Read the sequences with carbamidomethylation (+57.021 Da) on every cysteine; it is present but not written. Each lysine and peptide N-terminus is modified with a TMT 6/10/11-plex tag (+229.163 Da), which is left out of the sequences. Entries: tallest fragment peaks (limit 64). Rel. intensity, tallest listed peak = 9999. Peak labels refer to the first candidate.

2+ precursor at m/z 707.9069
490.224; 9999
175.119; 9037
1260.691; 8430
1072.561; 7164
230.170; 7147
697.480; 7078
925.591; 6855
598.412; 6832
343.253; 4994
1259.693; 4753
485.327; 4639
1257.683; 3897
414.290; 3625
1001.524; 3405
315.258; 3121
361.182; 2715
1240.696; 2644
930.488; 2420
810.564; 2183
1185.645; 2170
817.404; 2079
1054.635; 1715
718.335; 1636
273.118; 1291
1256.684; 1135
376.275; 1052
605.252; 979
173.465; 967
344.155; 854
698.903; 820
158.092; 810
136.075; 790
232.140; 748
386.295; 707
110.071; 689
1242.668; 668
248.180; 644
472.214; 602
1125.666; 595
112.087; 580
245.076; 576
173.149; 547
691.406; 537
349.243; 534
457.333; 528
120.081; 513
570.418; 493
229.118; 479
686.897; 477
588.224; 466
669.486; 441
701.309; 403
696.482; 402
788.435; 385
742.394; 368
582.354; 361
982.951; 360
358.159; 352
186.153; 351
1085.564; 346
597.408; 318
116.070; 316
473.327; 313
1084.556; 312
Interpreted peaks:
- y(1) +R, 175.119
- y(3) +AD, 361.182
- y(4) +E, 490.224
- y(5) +D, 605.252
- y(6) +L, 718.335
- y(7) +V, 817.404
- y(8) +L, 930.488
- y(9) +A, 1001.524
- y(10) +A, 1072.561
- b(1) +L, 343.253
- b(2) +A, 414.290
- b(3) +A, 485.327
- b(4) +L, 598.412
- b(5) +V, 697.480
- b(6) +L, 810.564
- b(7) +D, 925.591
- b(8) +E, 1054.635
- b(9) +A, 1125.666
- b(10) +D, 1240.696
- y(1)-NH3, 158.092
- y(2)-NH3, 273.118
- y(3)-NH3, 344.155
- y(4)-H2O, 472.214
- y(5)-NH3, 588.224
- y(6)-NH3, 701.309
- a(1), 315.258
- a(2), 386.295
- a(3), 457.333
- a(4), 570.418
- a(5), 669.486
- parent-H2O++, 698.903
- internal LD, 229.118
- internal DE, 245.076
- internal LDE, 358.159
- R-NH3 immonium, 112.087
- whole tag, 230.170
Sequences that fit:
1. LAALVLDEADR | 0.99
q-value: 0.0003; Protein's organism: Chaetomium thermophilum

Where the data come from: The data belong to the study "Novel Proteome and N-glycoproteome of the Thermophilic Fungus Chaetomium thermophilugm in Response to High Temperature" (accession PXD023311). The sample analysed here came from Thermochaetoides thermophila. Sample conditions: strain: CGMCC 3.17990; material: mycelium; medium: CCM medium; time: 3 days growth; temperature: 30, 50 and 55 °C mixed in one TMT set; fraction: 13. The peptides come from proteins digested with trypsin. The measurements used Q Exactive Plus as the mass spectrometer and HCD for fragmentation.